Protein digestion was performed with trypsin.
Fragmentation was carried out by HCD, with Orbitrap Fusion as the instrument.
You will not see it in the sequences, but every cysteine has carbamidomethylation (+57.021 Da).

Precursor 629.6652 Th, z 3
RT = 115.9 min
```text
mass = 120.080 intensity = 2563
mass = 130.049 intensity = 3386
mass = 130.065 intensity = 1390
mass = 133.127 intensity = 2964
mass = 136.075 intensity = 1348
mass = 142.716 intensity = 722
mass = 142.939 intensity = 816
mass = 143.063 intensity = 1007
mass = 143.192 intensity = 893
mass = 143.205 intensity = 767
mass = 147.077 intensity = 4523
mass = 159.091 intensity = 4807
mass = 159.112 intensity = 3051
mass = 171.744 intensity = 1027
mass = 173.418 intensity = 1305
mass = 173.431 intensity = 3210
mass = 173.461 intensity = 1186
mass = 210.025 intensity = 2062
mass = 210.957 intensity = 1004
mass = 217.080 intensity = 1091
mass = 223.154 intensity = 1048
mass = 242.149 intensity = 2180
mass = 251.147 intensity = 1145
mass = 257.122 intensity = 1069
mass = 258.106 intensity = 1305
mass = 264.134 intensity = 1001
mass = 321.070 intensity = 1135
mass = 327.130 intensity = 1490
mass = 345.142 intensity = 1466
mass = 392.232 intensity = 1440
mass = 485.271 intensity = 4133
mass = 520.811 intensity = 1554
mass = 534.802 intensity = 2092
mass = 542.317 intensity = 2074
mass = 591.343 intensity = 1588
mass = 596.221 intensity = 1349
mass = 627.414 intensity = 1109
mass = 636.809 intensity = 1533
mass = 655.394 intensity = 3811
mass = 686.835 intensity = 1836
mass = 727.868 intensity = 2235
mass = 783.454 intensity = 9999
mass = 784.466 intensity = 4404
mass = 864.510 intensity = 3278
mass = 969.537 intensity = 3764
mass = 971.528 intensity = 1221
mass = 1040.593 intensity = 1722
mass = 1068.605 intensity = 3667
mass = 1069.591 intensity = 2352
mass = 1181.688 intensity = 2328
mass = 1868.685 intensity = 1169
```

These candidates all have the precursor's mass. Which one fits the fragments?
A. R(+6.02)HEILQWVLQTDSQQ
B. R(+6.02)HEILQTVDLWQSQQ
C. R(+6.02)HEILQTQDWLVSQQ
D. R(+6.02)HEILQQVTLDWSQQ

It's A: R(+6.02)HEILQWVLQTDSQQ. Series b and y, matched ions: 11 for A, 5 for B, 5 for C and 5 for D.

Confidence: 99%
Marked peaks: 130.049: y1-NH3 | 147.077: y1 | 159.091: imm(W) | 217.080: TD internal | 242.149: LQ internal | 257.122: y2-H2O | 258.106: y2-NH3 | 345.142: y3-NH3 | 392.232: b6²⁺ | 485.271: b7²⁺ | 534.802: b8²⁺ | 542.317: b4 | 591.343: b9²⁺ | 655.394: b5 | 783.454: b6 | 969.537: b7 | 1068.605: b8 | 1181.688: b9